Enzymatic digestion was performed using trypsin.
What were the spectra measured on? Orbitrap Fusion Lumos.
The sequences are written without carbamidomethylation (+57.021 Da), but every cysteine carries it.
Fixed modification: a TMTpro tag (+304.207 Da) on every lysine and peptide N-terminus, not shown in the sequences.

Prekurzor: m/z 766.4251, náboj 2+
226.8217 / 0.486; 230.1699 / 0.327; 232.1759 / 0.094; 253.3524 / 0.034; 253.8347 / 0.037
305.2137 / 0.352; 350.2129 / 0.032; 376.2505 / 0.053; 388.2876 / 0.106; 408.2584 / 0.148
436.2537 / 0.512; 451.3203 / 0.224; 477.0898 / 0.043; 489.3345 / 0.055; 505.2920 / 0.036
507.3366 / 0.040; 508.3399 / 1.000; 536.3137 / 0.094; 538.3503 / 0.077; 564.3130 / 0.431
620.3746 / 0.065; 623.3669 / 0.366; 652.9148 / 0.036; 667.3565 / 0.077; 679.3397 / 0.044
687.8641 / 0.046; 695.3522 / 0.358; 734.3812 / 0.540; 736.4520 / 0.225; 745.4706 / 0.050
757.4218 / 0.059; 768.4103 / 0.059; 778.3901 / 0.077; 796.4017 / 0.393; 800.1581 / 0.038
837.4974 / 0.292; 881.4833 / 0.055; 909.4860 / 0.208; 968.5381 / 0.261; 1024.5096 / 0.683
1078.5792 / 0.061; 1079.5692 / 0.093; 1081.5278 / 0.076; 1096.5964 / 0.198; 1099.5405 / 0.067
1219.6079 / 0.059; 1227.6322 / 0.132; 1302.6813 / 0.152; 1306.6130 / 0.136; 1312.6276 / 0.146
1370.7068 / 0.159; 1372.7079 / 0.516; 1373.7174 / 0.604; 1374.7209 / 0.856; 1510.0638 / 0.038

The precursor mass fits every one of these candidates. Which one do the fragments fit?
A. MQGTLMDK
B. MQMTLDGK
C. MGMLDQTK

Option: B; peptide: MQMTLDGK. A count of matched b and y ions gives 6 for A, 14 for B and 4 for C.

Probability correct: 99%
Ions assigned:
451.3203	y(1)
508.3399	y(2)
623.3669	y(3)
736.4520	y(4)
837.4974	y(5)
968.5381	y(6)
1096.5964	y(7)
436.2537	b(1)
564.3130	b(2)
695.3522	b(3)
796.4017	b(4)
909.4860	b(5)
1024.5096	b(6)
1081.5278	b(7)
1078.5792	y(7)-18
1079.5692	y(7)-17
778.3901	b(4)-18
408.2584	a(1)
536.3137	a(2)
667.3565	a(3)
768.4103	a(4)
881.4833	a(5)
757.4218	parent-18^2
305.2137	tag ion